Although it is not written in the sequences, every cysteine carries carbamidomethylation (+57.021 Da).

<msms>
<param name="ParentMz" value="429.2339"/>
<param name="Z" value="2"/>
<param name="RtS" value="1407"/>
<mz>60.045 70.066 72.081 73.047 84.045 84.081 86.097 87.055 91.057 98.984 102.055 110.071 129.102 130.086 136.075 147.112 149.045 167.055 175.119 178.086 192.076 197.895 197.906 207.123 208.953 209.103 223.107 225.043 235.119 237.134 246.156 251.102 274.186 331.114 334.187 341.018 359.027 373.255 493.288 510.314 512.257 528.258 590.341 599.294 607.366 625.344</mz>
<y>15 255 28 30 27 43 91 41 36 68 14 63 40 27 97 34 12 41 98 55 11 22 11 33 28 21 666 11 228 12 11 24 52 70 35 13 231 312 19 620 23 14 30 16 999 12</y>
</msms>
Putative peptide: SYPHVVR (confidence 99%)
Mods: none | Formula: C39H60N12O10 | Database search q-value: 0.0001 | Measured neutral mass: 856.453 Da | Residues whose order the peaks leave open: S1-Y2
Annotated peaks: {"y1+ +R": 175.119, "y2+ +V": 274.186, "y3+ +V": 373.255, "y4+ +H": 510.314, "y5+ +P": 607.366, "b2+ +SY": 251.102, "y4-NH3+": 493.288, "y5-NH3+": 590.341, "a1+": 60.045, "a2+": 223.107, "PH-CO internal": 207.123, "PH internal": 235.119, "HV internal": 237.134, "PHV internal": 334.187, "Imm-P": 70.066, "Imm-V": 72.081, "Imm-H": 110.071, "Imm-Y": 136.075}

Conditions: This sample is of Schistosoma mansoni origin. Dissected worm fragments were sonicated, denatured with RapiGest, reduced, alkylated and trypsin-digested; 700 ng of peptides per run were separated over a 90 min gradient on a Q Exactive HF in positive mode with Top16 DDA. Conditions of this sample: material: esophageal fragment of adult worm; time: adult, 45 days after mouse infection. Digestion of the proteins employed trypsin. The data come from Q Exactive HF.